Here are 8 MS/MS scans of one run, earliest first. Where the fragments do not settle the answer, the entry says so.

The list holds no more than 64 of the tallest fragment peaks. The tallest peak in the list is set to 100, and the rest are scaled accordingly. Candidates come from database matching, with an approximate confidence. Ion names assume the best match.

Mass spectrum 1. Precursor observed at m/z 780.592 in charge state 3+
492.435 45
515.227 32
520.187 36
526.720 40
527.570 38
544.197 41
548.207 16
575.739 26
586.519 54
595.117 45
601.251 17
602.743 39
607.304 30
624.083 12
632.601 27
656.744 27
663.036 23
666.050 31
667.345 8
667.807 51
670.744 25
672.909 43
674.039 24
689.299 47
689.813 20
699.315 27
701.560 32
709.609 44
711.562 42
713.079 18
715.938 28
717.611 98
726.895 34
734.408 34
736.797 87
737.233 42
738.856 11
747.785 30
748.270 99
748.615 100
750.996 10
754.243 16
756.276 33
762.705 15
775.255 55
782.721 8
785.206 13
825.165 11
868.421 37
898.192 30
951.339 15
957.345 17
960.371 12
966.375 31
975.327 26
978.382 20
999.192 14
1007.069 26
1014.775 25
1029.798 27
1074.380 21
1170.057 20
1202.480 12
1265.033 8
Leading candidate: no confident match

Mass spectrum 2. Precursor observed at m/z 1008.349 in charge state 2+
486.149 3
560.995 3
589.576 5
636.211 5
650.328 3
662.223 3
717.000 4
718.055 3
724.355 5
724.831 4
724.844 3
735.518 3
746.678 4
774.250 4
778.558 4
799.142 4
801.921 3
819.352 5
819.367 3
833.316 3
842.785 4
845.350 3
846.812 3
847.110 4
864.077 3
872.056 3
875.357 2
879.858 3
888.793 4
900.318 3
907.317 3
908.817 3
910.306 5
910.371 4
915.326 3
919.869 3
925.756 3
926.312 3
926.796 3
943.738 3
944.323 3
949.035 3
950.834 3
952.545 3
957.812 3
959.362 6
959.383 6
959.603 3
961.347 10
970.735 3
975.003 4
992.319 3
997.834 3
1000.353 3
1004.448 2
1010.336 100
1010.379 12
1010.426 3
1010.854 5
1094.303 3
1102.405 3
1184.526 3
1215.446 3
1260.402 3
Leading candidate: none found

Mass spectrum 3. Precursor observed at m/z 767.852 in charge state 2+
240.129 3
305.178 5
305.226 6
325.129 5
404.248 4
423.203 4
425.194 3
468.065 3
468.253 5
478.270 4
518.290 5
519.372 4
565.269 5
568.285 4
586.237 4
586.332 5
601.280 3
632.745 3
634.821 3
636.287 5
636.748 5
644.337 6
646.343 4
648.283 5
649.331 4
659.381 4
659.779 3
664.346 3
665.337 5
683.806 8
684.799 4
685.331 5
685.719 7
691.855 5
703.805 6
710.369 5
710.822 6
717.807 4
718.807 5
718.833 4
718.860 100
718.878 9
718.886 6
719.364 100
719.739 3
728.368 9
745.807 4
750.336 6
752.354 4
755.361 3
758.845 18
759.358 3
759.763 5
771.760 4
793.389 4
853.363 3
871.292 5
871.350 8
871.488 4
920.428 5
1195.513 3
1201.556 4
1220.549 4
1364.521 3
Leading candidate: no confident match

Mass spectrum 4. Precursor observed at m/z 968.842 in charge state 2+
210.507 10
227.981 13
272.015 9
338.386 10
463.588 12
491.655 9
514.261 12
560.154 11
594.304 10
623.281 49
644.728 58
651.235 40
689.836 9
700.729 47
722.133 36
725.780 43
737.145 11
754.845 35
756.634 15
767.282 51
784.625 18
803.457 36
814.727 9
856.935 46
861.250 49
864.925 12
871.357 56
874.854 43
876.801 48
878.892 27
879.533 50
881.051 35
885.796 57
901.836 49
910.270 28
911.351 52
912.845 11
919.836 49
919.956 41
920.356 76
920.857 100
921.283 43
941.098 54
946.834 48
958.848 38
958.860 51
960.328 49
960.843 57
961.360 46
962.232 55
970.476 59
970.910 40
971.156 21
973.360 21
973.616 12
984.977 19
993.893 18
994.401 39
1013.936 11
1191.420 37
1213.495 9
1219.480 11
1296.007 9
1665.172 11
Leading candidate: unknown

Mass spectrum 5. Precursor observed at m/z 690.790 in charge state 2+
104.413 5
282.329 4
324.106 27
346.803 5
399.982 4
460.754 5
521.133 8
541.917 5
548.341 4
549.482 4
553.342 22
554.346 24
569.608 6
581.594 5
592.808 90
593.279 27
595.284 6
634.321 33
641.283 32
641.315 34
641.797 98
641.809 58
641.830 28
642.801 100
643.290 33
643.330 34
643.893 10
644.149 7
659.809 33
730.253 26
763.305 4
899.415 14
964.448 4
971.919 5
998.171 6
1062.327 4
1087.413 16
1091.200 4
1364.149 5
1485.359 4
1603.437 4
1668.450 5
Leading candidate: no reliable match

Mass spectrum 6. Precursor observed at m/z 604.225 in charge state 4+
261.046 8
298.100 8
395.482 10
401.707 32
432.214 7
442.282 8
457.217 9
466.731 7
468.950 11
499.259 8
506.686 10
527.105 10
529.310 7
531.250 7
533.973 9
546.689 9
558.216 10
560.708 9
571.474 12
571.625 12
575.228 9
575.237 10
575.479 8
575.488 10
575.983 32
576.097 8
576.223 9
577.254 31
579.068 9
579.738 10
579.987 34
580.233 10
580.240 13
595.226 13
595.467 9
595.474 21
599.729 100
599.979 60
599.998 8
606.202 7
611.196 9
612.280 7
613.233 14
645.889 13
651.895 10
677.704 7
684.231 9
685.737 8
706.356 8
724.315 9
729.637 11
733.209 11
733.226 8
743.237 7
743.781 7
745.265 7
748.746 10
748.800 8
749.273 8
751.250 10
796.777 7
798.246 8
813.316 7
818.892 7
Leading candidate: unknown

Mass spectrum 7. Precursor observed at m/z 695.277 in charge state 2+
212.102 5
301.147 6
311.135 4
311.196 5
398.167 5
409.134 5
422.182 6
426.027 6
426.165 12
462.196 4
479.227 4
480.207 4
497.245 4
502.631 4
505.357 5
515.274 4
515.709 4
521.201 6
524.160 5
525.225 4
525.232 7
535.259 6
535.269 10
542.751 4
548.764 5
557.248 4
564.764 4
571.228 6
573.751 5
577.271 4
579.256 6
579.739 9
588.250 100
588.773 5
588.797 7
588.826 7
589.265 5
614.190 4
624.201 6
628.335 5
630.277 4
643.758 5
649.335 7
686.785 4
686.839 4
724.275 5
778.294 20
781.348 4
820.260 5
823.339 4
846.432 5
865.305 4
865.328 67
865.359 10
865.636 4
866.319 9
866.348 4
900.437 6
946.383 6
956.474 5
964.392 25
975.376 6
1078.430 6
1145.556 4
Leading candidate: no reliable match

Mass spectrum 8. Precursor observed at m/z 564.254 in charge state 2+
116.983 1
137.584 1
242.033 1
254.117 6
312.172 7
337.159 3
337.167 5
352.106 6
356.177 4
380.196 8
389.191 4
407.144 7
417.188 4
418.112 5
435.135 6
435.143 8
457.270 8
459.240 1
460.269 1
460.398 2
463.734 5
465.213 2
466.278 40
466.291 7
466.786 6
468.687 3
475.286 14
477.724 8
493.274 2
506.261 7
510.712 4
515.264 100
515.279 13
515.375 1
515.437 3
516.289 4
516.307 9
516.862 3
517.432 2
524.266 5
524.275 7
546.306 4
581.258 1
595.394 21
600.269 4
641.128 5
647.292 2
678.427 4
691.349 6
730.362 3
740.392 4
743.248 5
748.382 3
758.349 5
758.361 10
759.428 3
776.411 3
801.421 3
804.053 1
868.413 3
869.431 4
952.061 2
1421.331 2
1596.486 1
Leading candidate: unassigned

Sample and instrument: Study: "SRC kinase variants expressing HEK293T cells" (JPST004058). The analysed material came from Homo sapiens. Sample conditions: strain: HEK293T; material: cell lysate; extract: TiO2 phosphopeptide enrichment; genotype: GFP only (control). Enzyme: trypsin.